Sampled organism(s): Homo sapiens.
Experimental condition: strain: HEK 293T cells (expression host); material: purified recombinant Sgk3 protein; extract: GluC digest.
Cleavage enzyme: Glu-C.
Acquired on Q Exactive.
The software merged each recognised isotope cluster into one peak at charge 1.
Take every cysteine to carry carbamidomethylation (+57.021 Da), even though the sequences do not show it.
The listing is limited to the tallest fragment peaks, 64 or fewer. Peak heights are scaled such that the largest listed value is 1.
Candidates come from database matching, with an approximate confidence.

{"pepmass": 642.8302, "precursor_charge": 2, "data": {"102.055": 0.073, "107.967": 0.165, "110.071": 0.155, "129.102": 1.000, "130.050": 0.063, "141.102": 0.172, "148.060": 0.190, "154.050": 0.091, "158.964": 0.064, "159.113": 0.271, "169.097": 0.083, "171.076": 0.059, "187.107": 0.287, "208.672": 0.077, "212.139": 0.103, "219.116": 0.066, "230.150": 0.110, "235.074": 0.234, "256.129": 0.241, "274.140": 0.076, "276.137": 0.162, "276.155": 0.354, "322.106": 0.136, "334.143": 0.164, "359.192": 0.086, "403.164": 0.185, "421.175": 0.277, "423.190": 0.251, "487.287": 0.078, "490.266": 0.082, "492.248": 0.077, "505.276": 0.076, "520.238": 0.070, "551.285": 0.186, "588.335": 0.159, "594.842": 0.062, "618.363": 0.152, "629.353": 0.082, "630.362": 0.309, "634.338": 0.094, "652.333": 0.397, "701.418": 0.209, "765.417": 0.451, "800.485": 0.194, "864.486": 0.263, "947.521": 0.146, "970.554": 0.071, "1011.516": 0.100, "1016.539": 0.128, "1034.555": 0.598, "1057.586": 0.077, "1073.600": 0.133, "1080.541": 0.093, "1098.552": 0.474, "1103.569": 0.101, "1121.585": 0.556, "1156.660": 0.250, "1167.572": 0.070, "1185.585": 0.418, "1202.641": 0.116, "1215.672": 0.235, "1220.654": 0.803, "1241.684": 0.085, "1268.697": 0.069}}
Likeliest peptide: VSSM[+15.9949]VLTKM[+15.9949]KE, secure
Formula: C53H97N13O19S2
Monoisotopic mass: 1283.6465 Da
Mass error: -0.5 ppm
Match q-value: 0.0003
Taxon: Homo sapiens
Neutral mass: 1283.646 Da
Order not fixed by the main ion series: none
Fragment assignments: 1034.56 y9-CH4SO, 1121.59 y10-CH4SO, 1098.55 y9, 765.42 y6, 1185.59 y10, 652.33 y5, 276.16 y2, 187.11 b2, 421.18 b4, 159.11 a2, 864.49 y7, 423.19 y3, 256.13 b3-H2O, 701.42 y6-CH4SO, 800.49 y7-CH4SO, 148.06 y1, 551.29 y4, 403.16 b4-H2O, 334.14 int. SM[+15.9949]V, 588.34 y5-CH4SO, 947.52 y8-CH4SO, 322.11 int. SSM[+15.9949], 1073.60 b10-CH4SO, 1011.52 y8, 1080.54 y9-H2O, 359.19 y3-CH4SO, 169.10 b2-H2O, 490.27 int. LTKM[+15.9949], 487.29 y4-CH4SO, 492.25 a5, 505.28 int. TKM[+15.9949]K, 274.14 b3, 102.06 immonium E, 520.24 b5, 1167.57 y10-H2O, 130.05 y1-H2O